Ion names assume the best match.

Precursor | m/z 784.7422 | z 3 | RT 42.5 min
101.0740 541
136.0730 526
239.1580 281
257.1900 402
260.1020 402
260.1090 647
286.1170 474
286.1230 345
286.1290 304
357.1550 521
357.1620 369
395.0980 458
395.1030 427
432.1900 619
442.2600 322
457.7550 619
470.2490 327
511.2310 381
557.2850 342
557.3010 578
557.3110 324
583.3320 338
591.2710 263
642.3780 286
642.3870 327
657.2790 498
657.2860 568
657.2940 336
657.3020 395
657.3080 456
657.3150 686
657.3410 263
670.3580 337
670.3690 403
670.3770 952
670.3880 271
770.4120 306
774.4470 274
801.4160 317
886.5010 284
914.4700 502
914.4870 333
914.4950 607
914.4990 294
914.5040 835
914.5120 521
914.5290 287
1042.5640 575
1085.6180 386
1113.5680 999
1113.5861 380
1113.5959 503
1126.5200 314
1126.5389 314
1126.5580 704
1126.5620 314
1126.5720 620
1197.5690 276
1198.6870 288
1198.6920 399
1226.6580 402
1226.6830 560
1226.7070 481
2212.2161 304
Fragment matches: 432.1900 (y4), 657.3020 (y6), 1126.5389 (y11), 557.2850 (b5), 670.3690 (b6), 914.4950 (b8), 457.7550 (b8(2+)), 1042.5640 (b9), 1113.5861 (b10), 557.3010 (b10(2+)), 1226.6830 (b11), 260.1090 (y2-18), 357.1620 (y3-18), 642.3780 (a6), 886.5010 (a8), 1198.6870 (a11), 286.1230 (int. PMG), 470.2490 (int. PMGAL), 511.2310 (int. PQGPM), 583.3320 (int. PLLMQ), 101.0740 (immonium Q)
Leading candidate: RMATPLLMQALPMGALPQGPMQ
Posterior probability: 90%
Other possibilities: none found
PTMs: none
Chemical formula: C102H174N28O27S4
Calculated mass: 2351.1986 Da
Explained intensity: 33%
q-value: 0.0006
Measured neutral mass: 2351.205 Da
Order not fixed by the main ion series: R1-P5, L7-M8, P12-L16, P17-Q18, G19-Q22

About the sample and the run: Organism of origin: Homo sapiens. No digest: the peptides were measured without adding a protease. Measured on TripleTOF 5600.